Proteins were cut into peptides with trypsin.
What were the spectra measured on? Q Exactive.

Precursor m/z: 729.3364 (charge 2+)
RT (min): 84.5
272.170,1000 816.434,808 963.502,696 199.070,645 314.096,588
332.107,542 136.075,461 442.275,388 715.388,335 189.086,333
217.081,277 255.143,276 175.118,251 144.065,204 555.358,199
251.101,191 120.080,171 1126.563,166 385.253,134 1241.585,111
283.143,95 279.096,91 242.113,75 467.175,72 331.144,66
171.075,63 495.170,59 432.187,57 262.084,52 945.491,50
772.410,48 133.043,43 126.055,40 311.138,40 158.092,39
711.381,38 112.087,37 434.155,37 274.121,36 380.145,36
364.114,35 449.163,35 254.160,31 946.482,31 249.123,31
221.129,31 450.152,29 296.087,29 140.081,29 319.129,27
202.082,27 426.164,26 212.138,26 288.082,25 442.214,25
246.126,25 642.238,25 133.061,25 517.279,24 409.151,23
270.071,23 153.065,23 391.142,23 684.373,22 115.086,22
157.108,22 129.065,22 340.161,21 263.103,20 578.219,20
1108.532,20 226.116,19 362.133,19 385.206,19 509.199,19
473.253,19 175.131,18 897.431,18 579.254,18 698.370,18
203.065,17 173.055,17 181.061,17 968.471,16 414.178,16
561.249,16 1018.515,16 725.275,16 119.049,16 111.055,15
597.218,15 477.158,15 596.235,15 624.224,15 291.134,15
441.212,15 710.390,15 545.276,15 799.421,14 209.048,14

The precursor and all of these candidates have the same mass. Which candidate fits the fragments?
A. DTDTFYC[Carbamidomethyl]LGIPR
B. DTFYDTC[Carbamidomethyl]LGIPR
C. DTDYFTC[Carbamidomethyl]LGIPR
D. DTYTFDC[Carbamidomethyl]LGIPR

The answer is C.

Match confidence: firm, 99%
Ion assignments:
* 112.087 = imm. R-NH3
* 120.080 = imm. F
* 133.043 = imm. C(cam)
* 136.075 = imm. Y
* 157.108 = y1-H2O
* 158.092 = y1-NH3
* 175.118 = y1
* 189.086 = a2
* 199.070 = b2-H2O
* 217.081 = b2
* 221.129 = int FT-CO
* 246.126 = int C[Carbamidomethyl]L-CO
* 249.123 = int FT
* 251.101 = int DY-CO
* 254.160 = y2-H2O
* 255.143 = y2-NH3
* 262.084 = int TC[Carbamidomethyl]
* 272.170 = y2
* 274.121 = int C[Carbamidomethyl]L
* 279.096 = int DY
* 283.143 = int YF-CO
* 311.138 = int YF
* 314.096 = b3-H2O
* 331.144 = int C[Carbamidomethyl]LG
* 332.107 = b3
* 362.133 = int TDY-H2O
* 380.145 = int TDY
* 385.253 = y3
* 391.142 = int FTC[Carbamidomethyl]-H2O
* 409.151 = int FTC[Carbamidomethyl]
* 426.164 = int DYF
* 432.187 = int TC[Carbamidomethyl]LG
* 442.275 = y4
* 467.175 = a4
* 473.253 = y8-H2O++
* 477.158 = b4-H2O
* 495.170 = b4
* 555.358 = y5
* 624.224 = b5-H2O
* 642.238 = b5
* 715.388 = y6
* 725.275 = b6-H2O
* 816.434 = y7
* 945.491 = y8-H2O
* 946.482 = y8-NH3
* 963.502 = y8
* 1126.563 = y9
* 1241.585 = y10